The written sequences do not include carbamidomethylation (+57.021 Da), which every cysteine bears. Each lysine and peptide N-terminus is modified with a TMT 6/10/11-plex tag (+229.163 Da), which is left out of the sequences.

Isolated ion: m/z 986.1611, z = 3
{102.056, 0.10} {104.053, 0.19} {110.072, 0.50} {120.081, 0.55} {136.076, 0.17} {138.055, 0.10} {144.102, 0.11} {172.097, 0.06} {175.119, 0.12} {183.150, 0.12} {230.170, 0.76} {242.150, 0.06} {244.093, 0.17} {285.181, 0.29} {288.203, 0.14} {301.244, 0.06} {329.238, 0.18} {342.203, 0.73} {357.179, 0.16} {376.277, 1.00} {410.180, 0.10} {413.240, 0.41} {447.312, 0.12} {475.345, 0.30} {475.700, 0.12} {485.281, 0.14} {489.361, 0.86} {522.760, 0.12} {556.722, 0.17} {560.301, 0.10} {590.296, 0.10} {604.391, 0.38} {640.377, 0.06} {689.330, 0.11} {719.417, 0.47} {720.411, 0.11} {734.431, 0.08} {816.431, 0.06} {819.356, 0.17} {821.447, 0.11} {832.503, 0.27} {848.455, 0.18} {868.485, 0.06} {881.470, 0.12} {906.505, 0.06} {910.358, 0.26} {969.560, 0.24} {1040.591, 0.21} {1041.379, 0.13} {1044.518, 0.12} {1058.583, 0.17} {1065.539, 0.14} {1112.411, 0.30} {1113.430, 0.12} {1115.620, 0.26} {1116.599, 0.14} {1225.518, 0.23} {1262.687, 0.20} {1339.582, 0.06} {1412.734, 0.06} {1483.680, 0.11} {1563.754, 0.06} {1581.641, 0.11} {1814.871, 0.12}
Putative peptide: ASSDCCMALLQDIFGPLEEDVK (85%)
Modified residues: only the fixed ones; Formula: C121[13C]8H208N28[15N]2O42S3; Theoretical neutral mass: 2955.4434 Da; Precursor error: +6.1 ppm; Explained intensity: 38%; Source protein: Guanylate-binding protein 2 (GBP2, P32456); Taxon: Homo sapiens; Neutral mass: 2955.461 Da
Interpreted peaks: imm. E = 102.056, imm. M = 104.053, imm. F = 120.081, intact tag = 230.170, int. LQD = 357.179, y1 = 376.277, y2 = 475.345, b4 = 590.296, y4 = 719.417, y5 = 848.455, b6 = 910.358, y7-H2O = 1040.591, y7 = 1058.583, y8 = 1115.620, b9 = 1225.518, y9 = 1262.687

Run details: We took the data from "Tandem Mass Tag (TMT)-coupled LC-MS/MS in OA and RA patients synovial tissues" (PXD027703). This one is from Homo sapiens. The sample: run type: fraction series; material: synovial tissue; mixed groups: rheumatoid arthritis pools and osteoarthritis pools; extract: high pH reversed-phase peptide fraction. Protease used: trypsin. Fragmentation was carried out by HCD, with Q Exactive as the instrument.